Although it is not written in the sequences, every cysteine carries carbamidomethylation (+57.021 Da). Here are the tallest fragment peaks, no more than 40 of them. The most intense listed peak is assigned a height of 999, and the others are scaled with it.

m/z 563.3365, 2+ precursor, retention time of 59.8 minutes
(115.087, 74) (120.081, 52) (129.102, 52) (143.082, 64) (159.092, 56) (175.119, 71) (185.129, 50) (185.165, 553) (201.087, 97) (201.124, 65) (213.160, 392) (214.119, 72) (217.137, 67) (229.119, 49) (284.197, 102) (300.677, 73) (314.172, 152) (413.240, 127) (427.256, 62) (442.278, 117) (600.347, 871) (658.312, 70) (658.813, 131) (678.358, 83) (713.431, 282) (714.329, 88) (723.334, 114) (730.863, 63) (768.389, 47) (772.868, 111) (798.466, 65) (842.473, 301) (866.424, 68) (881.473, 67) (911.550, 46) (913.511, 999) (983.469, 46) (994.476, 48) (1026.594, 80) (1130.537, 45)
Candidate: VLAELPQSLR, 0.99
Modifications: none | Explained intensity: 72% | Backbone bonds with an ion: 6 of 9 | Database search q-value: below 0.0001 | Protein: Ras-related protein Rab-34 (Rab34, A0A9J7K0Q7) | Position in protein: 12-21 | Species: Cricetulus griseus | Measured neutral mass: 1124.658 Da
Peak assignments: y(8) = 913.511, y(5) = 600.347, a(2) = 185.165, b(2) = 213.160, y(7) = 842.473, y(6) = 713.431, int LAE = 314.172, b(4) = 413.240, b(3) = 284.197, int AE = 201.087, y(9) = 1026.594, y(5)++ = 300.677, y(1) = 175.119, int SL = 201.124, int LAEL = 427.256, int LA = 185.129

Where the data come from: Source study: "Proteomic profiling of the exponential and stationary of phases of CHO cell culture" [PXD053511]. organism=Cricetulus griseus. Sample conditions: strain: CHO-K1GS (non-antibody producing); material: cell pellet; medium: CD FortiCHO with 4 mM L-glutamine; treatment: cycloheximide before harvest; dose: 100 µg/ml for 5 min; time: 96 h (exponential phase). Digest: trypsin. The fragmentation method was HCD, and the measurements were made on Orbitrap Eclipse.